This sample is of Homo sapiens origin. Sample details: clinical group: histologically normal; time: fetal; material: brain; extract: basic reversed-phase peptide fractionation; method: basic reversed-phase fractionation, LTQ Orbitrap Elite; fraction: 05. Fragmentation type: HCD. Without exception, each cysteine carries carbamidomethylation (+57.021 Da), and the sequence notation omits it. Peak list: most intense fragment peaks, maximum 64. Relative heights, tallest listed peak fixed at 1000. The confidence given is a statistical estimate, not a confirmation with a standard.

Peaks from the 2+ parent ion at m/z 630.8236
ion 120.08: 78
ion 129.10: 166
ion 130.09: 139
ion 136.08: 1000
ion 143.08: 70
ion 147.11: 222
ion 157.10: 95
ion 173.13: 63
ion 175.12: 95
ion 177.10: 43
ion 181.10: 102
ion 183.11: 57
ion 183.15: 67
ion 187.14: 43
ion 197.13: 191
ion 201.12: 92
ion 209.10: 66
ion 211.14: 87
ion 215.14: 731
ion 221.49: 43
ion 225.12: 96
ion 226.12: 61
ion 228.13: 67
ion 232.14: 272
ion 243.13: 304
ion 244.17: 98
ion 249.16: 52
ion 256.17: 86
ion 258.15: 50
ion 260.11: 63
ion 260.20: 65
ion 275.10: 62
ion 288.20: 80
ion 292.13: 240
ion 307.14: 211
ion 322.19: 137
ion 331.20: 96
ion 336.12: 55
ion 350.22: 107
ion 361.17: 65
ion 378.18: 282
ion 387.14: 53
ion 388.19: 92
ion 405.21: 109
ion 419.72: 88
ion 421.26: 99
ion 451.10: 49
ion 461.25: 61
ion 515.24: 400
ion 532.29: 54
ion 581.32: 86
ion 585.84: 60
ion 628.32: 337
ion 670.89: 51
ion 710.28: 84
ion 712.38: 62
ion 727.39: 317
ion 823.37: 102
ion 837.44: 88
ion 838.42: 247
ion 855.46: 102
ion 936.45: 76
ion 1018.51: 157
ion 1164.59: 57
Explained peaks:
m/z 147.11: y(1)
m/z 307.14: y(2)
m/z 378.18: y(3)
m/z 515.24: y(4)
m/z 628.32: y(5)
m/z 727.39: y(6)
m/z 855.46: y(7)
m/z 1018.51: y(8)
m/z 243.13: b(2)
m/z 129.10: y(1)-H2O
m/z 130.09: y(1)-NH3
m/z 838.42: y(7)-NH3
m/z 419.72: y(7)-NH3²⁺
m/z 225.12: b(2)-H2O
m/z 388.19: b(3)-H2O
m/z 215.14: a(2)
m/z 209.10: int HA
m/z 228.13: int QV
m/z 292.13: int YQ
m/z 322.19: int LHA
m/z 350.22: int VLH
m/z 405.21: int LYQ
m/z 421.26: int VLHA
m/z 136.08: imm. Y
Proposed peptide: ELYQVLHACK
Probability: 0.99
Chemical formula: C56H89N15O16S
Calculated monoisotopic mass: 1259.6332 Da
Error: -0.5 ppm
Intensity explained: 65%
Backbone bonds with an ion: 8 of 9
Protein: Dihydropyrimidinase-related protein 5 (DPYSL5, Q9BPU6)
Position in protein: 173-182
Organism: Homo sapiens